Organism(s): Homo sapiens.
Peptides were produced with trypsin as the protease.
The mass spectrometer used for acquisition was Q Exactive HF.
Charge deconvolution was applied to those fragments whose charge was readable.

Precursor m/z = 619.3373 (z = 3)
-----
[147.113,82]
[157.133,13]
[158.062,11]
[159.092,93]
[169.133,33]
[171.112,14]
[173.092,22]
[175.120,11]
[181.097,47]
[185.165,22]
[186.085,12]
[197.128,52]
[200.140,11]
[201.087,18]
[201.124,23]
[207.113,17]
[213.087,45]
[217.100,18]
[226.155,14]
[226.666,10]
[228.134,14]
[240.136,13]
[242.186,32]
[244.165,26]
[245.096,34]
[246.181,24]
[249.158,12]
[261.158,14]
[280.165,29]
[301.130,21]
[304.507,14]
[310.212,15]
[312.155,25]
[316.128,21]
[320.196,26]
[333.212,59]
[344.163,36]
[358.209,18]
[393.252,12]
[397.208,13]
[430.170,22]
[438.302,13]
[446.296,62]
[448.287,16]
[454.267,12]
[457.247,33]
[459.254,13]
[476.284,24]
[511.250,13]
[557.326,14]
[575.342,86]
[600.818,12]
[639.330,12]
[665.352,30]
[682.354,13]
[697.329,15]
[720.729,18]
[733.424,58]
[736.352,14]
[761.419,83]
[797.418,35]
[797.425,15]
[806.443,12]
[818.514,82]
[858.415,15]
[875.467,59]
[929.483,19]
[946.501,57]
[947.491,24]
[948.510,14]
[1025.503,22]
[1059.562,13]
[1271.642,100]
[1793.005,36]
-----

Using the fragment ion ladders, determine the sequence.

The precursor is at m/z 619.3373, its charge is 3+, and its neutral mass is 1854.990 Da.

For the y series, read from the C-terminus and start from water plus a proton (19.018):
y1 147.113: +128.095 = K
y2 246.181: +99.068 = V
y3 333.212: +87.031 = S
y4 446.296: +113.084 = L/I
y5 575.342: +129.046 = E
y6 761.419: +186.077 = W
y7 875.467: +114.048 = N
y8 946.501: +71.034 = A
Mass difference, last y ion to MH+: 909.50 = residues not identified by this step

The b ladder begins at 1.007 (a proton) and is read from the N-terminus:
b2 245.096: +244.089 = a gap that could be D + E, or M(+15.99) + P
b3 344.163: +99.067 = V
b4 457.247: +113.084 = L/I
b? 797.425: +340.178 = residues not identified by this step

From b 797.425, y 946.501 and the neutral mass: 113.08 = L/I

Result: <gap 244.089>VL<gap 340.178>LANWELSVK, incomplete where a mass is shown. I and L are not distinguished.

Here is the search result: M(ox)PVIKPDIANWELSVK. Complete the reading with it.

244.089 = M(ox)P (calculated 244.088)
340.178 = KPD (calculated 340.175)
The whole peptide comes to 1854.991 Da, against 1854.990 measured.

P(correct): 99%
Interpreted peaks:
y1	147.113
y2	246.181
y3	333.212
y4	446.296
y5	575.342
y6	761.419
y7	875.467
y8	946.501
y11	1271.642
b2	245.096
b3	344.163
b4	457.247
b7	797.425
y5-H2O	557.326
y8-NH3	929.483
b2-CH4SO	181.097
b3-CH4SO	280.165
b4-CH4SO	393.252
b7-CH4SO	733.424
a2	217.100
int. PV-CO	169.133
int. AN	186.085
int. PV	197.128
int. LS	201.124
int. PD	213.087
int. KP	226.155
int. IK	242.186
int. NW	301.130
int. PVI	310.212
int. WE	316.128
int. PDIA	397.208
int. NWE	430.170
int. IKPD	454.267
int. PDIAN	511.250
int. PDIANW	697.329
W immonium	159.092